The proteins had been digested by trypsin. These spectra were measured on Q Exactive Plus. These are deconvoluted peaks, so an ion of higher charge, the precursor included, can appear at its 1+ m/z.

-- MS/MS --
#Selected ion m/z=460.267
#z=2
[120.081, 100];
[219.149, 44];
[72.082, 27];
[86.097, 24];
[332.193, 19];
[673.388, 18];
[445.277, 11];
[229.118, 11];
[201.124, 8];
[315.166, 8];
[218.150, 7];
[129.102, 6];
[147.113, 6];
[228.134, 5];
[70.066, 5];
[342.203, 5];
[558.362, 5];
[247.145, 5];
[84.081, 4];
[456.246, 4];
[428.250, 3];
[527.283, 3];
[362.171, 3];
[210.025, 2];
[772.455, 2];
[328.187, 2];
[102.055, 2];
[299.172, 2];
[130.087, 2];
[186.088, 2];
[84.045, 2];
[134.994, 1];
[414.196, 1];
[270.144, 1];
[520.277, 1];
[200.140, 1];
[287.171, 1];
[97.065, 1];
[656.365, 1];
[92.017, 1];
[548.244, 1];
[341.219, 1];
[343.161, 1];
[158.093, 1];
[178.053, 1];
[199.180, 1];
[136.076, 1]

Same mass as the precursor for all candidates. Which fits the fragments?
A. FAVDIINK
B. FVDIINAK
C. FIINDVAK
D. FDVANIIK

B

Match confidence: 99%
Ions assigned:
72.08	imm V
84.08	imm K-17
86.10	imm L/I
120.08	imm F
129.10	y1-18
130.09	y1-17
147.11	y1
158.09	internal-NA-28
186.09	internal-NA
200.14	y2-18
201.12	y2-17
218.15	y2
219.15	a2
228.13	internal-IN
229.12	internal-DI
247.15	b2
299.17	internal-INA
315.17	y3-17
328.19	internal-VDI
332.19	y3
341.22	internal-IIN
342.20	internal-DII
362.17	b3
428.25	y4-17
445.28	y4
456.25	internal-DIIN
558.36	y5
656.37	y6-17
673.39	y6
772.46	y7